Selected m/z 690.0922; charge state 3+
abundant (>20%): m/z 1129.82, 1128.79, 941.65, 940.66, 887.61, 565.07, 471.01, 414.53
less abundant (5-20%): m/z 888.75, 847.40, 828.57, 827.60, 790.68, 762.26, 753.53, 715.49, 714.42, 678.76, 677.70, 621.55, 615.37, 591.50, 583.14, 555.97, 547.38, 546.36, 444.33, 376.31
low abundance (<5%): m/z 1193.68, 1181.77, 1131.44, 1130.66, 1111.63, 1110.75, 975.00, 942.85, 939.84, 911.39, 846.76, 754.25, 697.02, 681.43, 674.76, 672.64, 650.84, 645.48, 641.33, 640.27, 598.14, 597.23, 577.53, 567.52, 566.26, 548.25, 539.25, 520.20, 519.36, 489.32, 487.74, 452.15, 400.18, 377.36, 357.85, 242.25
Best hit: (+229.16)-VASAGVLLPGSPLMGLK(+229.16)
Match confidence: very high, 99%
Mods: a TMT 6/10/11-plex tag on the N-terminus and a TMT 6/10/11-plex tag on K17 | Elemental formula: C89[13C]8H168N20[15N]2O24S | Precursor mass error: +0.8 ppm | Matched intensity: 79% | Cleavages seen: 9 of 16 | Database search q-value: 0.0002 | Species: Paratrimastix pyriformis | Precursor neutral mass: 2067.255 Da | Order taken from the database: V1-G5, G10-S11, P12-M14
Explained peaks: y9^2+ = 565.07; b8^2+ = 471.01; b8 = 940.66; b7^2+ = 414.53; b8 isotope = 941.65; y9 = 1128.79; y9 isotope = 1129.82; y6 = 887.61; y3 = 546.36; b11^2+ = 591.50; b6 = 714.42; b7 = 827.60; y1 = 376.31; y6 isotope = 888.75; b7 isotope = 828.57; b14^2+ = 762.26; y10^2+ = 621.55; y11^2+ or y4 = 677.70; b5 = 615.37; b6 isotope = 715.49; y6^2+ = 444.33; y3 isotope = 547.38; y2 = 489.32; b9^2+ = 519.36; y9-H2O = 1110.75; y1 isotope = 377.36; b11 = 1181.77; y9-H2O isotope = 1111.63

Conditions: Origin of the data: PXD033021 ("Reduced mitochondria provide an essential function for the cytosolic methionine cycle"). The sample is from Paratrimastix pyriformis. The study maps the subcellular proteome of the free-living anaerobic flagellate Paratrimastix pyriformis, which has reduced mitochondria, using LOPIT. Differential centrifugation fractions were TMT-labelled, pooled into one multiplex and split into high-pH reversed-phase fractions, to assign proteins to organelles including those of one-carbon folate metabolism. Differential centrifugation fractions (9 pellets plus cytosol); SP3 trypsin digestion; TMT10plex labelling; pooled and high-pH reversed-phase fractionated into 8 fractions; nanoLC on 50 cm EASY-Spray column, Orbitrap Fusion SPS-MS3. Digested with trypsin. Peptides were fragmented with CID and the spectra were recorded on Orbitrap Fusion. Fragment tolerance: 0.5 m/z.